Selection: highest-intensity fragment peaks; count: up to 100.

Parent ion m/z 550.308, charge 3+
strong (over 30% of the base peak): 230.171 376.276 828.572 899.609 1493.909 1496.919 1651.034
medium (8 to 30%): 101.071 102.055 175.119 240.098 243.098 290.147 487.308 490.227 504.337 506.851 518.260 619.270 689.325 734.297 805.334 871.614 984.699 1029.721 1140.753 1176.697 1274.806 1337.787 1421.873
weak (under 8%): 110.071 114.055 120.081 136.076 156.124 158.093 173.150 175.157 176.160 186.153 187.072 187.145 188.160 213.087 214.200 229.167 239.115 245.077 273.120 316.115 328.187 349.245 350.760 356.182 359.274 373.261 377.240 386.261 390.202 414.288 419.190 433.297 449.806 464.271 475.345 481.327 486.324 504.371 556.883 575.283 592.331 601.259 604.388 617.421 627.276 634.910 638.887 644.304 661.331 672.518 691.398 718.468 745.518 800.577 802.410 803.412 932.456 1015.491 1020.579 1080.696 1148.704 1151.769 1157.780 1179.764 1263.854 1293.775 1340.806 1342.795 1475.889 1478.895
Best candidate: (tmt)-C(cam)QGNLETLQK(tmt)
ID confidence: 90%
Formula: C64[13C]8H123N17[15N]2O22S; Theoretical neutral mass: 1647.9020 Da; Cleavages seen: 9 of 9; From protein: General transcription and DNA repair factor IIH helicase subunit XPD (ERCC2, P18074); Species: Homo sapiens; Precursor neutral mass: 1647.902 Da
Peak assignments:
230.17 → cleaved tag
376.28 → y1
504.34 → y2
689.33 → b4
101.07 → imm Q
102.06 → imm E
518.26 → b2
487.31 → y2-NH3
718.47 → y4
390.20 → b1
617.42 → y3
486.32 → y2-H2O
575.28 → b3
661.33 → a4
802.41 → b5

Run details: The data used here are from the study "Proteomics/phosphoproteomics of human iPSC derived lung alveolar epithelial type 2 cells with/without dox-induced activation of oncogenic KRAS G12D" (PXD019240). In terms of species, the sample is from Homo sapiens. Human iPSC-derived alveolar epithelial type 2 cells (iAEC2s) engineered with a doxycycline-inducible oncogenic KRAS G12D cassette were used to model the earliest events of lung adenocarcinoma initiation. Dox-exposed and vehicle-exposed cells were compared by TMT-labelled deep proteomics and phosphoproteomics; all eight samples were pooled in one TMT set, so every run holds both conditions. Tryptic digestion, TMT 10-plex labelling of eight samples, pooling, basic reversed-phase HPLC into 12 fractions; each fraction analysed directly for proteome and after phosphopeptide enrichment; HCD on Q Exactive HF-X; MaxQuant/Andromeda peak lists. The sample: strain: iPSC line with NKX2-1 GFP and SFTPC tdTomato reporters; material: iPSC-derived alveolar epithelial type 2 cells; genotype: doxycycline-inducible KRAS G12D in AAVS1; extract: whole proteome; tmt mix: doxycycline vs vehicle. Peptides were produced with trypsin as the protease. The instrument used was Q Exactive HF-X. Fragments with a clear isotope pattern were recalculated as singly charged ions.